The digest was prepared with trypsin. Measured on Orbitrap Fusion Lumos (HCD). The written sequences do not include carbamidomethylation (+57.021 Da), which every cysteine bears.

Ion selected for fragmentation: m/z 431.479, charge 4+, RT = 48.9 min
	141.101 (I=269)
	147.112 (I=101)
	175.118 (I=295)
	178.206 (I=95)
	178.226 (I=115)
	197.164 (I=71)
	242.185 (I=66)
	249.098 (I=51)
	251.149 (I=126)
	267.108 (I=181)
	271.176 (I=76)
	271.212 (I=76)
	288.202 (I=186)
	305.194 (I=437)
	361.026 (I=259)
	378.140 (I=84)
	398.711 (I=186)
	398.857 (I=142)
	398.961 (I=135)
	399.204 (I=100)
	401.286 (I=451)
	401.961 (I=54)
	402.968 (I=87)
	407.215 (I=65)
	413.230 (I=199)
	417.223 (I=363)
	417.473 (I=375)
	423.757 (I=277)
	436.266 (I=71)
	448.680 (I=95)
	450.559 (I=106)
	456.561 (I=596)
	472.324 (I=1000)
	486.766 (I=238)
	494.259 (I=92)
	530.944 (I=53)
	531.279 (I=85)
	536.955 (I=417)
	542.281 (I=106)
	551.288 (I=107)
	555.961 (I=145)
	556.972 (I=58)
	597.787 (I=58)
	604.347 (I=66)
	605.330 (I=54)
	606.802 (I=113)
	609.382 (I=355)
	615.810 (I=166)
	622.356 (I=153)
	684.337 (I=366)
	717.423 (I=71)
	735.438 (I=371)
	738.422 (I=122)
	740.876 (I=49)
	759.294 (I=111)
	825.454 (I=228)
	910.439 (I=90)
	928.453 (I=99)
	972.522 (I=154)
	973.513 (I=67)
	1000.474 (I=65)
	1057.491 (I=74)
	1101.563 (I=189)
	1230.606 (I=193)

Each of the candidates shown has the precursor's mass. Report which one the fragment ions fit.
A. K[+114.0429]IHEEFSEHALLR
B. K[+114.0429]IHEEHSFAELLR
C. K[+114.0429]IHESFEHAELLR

Option A: K[+114.0429]IHEEFSEHALLR.

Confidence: 99%
Fragment matches:
175.118  y1
288.202  y2
401.286  y3
472.324  y4
609.382  y5
305.194  y5++
738.422  y6
825.454  y7
413.230  y7++
972.522  y8
486.766  y8++
1101.563  y9
551.288  y9++
1230.606  y10
615.810  y10++
684.337  y11++
456.561  y11+++
740.876  y12++
494.259  y12+++
271.176  y2-NH3
542.281  y9-H2O++
606.802  y10-H2O++
249.098  HE-H2O internal
251.149  IH internal
267.108  HE internal